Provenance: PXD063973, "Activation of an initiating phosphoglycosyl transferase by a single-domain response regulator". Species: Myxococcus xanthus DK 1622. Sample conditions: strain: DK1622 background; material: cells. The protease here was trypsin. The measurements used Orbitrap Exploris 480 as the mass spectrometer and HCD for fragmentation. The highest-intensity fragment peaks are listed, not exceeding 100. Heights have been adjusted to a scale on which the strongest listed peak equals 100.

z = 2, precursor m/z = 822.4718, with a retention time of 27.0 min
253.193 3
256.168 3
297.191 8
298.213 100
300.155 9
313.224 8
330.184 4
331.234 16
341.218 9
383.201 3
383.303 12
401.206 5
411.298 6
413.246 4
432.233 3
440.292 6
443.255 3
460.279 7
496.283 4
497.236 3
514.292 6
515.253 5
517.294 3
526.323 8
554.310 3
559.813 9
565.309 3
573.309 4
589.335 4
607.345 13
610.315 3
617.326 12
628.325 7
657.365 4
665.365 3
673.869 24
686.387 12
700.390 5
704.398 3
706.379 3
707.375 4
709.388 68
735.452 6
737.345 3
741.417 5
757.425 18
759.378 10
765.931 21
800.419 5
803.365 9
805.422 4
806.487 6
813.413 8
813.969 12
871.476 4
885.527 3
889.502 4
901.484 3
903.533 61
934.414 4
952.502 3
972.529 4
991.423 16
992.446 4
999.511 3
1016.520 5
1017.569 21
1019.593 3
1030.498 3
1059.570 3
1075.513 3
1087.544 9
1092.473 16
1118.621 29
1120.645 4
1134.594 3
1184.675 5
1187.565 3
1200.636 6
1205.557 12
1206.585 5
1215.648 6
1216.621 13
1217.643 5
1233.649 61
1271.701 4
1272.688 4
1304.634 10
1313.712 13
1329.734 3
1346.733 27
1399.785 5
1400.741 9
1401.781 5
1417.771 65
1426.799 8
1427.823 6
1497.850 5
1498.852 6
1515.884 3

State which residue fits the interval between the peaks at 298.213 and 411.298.
Taking the difference yields 113.085, in agreement with leucine or isoleucine (L/I), residue mass 113.084.

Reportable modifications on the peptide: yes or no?
No, there is none to report.

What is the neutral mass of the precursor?
First m/z − 1.00728, then × 2: 1642.929 Da.

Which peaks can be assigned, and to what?
int. PAK (297.19) | b3 (298.21) | int. AID (300.16) | y3-H2O (313.22) | y3 (331.23) | a4 (383.30) | int. AIDT (401.21) | b4 (411.30) | y4-NH3 (443.26) | y4 (460.28) | b5 (526.32) | y10++ (559.81) | y5-H2O (589.34) | y5 (607.35) | y11++ (617.33) | b12++ (657.37) | y12-NH3++ (665.37) | y12++ (673.87) | int. PAKFEL (686.39) | y13-H2O++ (700.39) | y13++ (709.39) | y6 (735.45) | b7 (741.42) | y14-NH3++ (757.43) | y14++ (765.93) | y7 (806.49) | p-NH3++ (813.97) | y8-H2O (885.53) | y8 (903.53) | y9 (1017.57) | b10-H2O (1019.59) | y10 (1118.62) | b11 (1184.68) | y11-H2O (1215.65) | y11-NH3 (1216.62) | y11 (1233.65) | b12 (1313.71) | y12 (1346.73) | y13-NH3 (1400.74) | y13 (1417.77) | b13 (1426.80) | b14 (1497.85) | b14 isotope (1498.85)

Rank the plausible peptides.
IIAIDTNPAKFELAK
Estimated confidence: 99%
Competing matches: n/a

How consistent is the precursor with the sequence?
By calculation the m/z is 822.4720, which means an error of -0.2 ppm.